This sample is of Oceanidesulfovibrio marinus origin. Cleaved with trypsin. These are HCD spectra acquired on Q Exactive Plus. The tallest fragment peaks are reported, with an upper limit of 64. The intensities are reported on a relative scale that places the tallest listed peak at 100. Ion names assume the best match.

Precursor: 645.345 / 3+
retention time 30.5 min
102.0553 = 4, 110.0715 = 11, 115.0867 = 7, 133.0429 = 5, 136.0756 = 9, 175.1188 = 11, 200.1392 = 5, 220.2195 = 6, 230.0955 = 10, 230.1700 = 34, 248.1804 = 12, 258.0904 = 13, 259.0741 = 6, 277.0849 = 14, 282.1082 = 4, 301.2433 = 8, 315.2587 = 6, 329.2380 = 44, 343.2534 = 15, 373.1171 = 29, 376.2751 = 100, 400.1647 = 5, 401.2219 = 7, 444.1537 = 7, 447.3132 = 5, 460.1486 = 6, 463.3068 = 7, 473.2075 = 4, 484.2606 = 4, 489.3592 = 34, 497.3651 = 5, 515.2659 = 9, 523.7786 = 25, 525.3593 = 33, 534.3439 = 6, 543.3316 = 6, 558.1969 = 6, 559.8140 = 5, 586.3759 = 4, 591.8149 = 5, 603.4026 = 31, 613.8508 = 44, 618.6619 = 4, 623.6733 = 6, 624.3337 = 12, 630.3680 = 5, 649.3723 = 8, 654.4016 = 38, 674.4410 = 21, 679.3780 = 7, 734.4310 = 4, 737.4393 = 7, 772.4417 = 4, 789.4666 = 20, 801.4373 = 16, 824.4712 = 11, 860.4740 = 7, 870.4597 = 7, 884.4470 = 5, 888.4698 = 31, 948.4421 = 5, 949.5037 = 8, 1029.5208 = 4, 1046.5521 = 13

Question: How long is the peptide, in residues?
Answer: It contains 13 residues.

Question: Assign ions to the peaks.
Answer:
- 376.28: y1
- 489.36: y2
- 603.40: y3
- 674.44: y4
- 789.47: y5
- 949.50: y6
- 1046.55: y7
- 523.78: y7^2
- 329.24: b1
- 525.36: b3
- 654.40: b4
- 801.44: b5
- 888.47: b6
- 586.38: y3-NH3
- 772.44: y5-NH3
- 1029.52: y7-NH3
- 515.27: y7-NH3^2
- 737.44: b5-CH4SO
- 824.47: b6-CH4SO
- 870.46: b6-H2O
- 301.24: a1
- 497.37: a3
- 860.47: a6
- 230.10: internal PC[Carbamidomethyl]-CO
- 258.09: internal PC[Carbamidomethyl]
- 259.07: internal EM[Oxidation]-H2O
- 277.08: internal EM[Oxidation]
- 373.12: internal PC[Carbamidomethyl]D
- 444.15: internal PC[Carbamidomethyl]DA
- 460.15: internal SPC[Carbamidomethyl]D
- 473.21: internal PVEM[Oxidation]
- 558.20: internal PC[Carbamidomethyl]DAN
- 102.06: imm(E)
- 133.04: imm(C(cam))
- 230.17: whole tag

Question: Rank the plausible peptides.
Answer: [TMT6plex]-VPVEM[Oxidation]SPC[Carbamidomethyl]DANIK[TMT6plex] [0.99]

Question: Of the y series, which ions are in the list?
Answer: y1, y2, y3, y4, y5, y6 and y7.

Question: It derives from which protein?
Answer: Riboflavin biosynthesis protein RibBA (ribBA, A0A6M4X8P4), residues 373 to 385.